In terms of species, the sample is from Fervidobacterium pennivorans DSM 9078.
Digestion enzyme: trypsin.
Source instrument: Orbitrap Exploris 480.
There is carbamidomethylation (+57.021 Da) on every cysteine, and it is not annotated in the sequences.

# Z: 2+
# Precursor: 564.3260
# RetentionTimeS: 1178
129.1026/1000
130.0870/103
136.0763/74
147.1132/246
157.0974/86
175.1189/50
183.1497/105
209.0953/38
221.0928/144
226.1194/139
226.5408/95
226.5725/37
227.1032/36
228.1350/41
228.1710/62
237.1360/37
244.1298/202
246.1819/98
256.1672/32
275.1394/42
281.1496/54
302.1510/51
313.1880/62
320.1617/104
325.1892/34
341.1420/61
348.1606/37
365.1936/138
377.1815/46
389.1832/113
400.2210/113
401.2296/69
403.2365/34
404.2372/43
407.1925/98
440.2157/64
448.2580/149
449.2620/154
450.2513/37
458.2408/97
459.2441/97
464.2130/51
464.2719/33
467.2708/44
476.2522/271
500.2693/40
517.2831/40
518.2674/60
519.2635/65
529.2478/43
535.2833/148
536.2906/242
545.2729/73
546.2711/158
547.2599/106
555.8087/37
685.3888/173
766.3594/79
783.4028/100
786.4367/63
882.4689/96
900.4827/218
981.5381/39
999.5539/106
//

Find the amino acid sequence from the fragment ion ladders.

For precursor m/z 564.3260 and charge 2+: neutral mass 1126.637 Da.

Here is the y series, read from the C-terminus and starting from water plus a proton (19.018):
y1 147.1132: +128.0954 = K
y2 246.1819: +99.0687 = V
y(n) 685.3888: +439.2069 = a gap of unknown composition
y(n) 786.4367: +101.0479 = T
y(n) 900.4827: +114.0460 = N
y(n) 999.5539: +99.0712 = V
Mass difference, last y ion to MH+: 128.09 = K

In the b series, reading runs from the N-terminus and begins at a proton (1.007):
b2 228.1710: +227.1637 = possibly K + V (order not shown)
b(n) 783.4028: +555.2318 = a gap of unknown composition
b(n) 882.4689: +99.0661 = V
b(n) 981.5381: +99.0692 = V
How far from the last b ion to MH+ minus water? 128.10 = K

Given the precursor mass, the b ion at 783.4028 and the y ion at 685.3888 break bonds that are 340.14 apart: a gap of unknown composition

Reading, N- to C-terminus: KVNT[340.14 Da]VVK (unresolved stretches are given as masses).

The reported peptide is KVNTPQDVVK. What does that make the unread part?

340.14: PQD, 340.138 by calculation
The whole peptide comes to 1126.635 Da, against 1126.637 measured.

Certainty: high
Peak identities: 129.10 (y(1)-H2O), 130.09 (y(1)-NH3), 147.11 (y(1)), 228.17 (b(2)), 246.18 (y(2)), 325.19 (b(3)-NH3), 440.22 (int. PQDV), 555.81 (precursor-NH3^2), 685.39 (y(6)), 783.40 (b(7)), 786.44 (y(7)), 882.47 (b(8)), 900.48 (y(8)), 981.54 (b(9)), 999.55 (y(9))